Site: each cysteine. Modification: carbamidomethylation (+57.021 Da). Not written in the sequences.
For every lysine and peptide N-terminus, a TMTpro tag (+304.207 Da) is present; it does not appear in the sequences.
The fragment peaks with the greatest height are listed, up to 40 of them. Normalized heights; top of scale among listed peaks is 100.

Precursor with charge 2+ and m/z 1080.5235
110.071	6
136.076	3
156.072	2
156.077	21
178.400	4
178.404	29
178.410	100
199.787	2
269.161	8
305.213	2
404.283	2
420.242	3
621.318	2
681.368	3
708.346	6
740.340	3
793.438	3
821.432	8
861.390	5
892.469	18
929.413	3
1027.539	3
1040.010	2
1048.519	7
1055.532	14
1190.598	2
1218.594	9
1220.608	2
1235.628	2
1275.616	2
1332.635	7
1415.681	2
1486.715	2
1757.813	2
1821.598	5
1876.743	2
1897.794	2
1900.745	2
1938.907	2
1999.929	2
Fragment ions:
y1 +H	156.077
y2 +I	269.161
y7	681.368
b1 +D	420.242
b3 +SN	621.318
b4 +S	708.346
b5 +L	821.432
b6 +A	892.469
b7 +Y	1055.532
b8 +Y	1218.594
b9 +N	1332.635
y12-CH4SO	1275.616
b10-CH4SO	1415.681
b11-CH4SO	1486.715
a5	793.438
a7	1027.539
a8	1190.598
prec-CH4SO++	1048.519
imm(H)	110.071
imm(Y)	136.076
intact tag	305.213
Proposed peptide: DSNSLAYYNM[Oxidation]ANGAVIH
Chance of being right: 0.99
Modified residues: oxidation on M10; Theoretical neutral mass: 2159.0278 Da; Precursor mass error: +2.1 ppm; Intensity explained: 43%; Bond coverage: 11 of 16; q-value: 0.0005; Protein match: Splicing factor 3A subunit 1 (SF3A1, Q15459); Observed mass: 2159.032 Da; Stretches of unproven order: S2-N3, A11-V15

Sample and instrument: The sample was prepared from Homo sapiens. Sample details: strain: HCT116; material: cell lysate; extract: soluble fraction after 48-58 °C heat gradient; multiplexed treatments: water control, O-acetyl-ADP-ribose, ADP-ribose, nicotinamide, NAD, AMP (1 mM each). Digested with trypsin. Fragmentation: HCD; instrument: Orbitrap Fusion Lumos.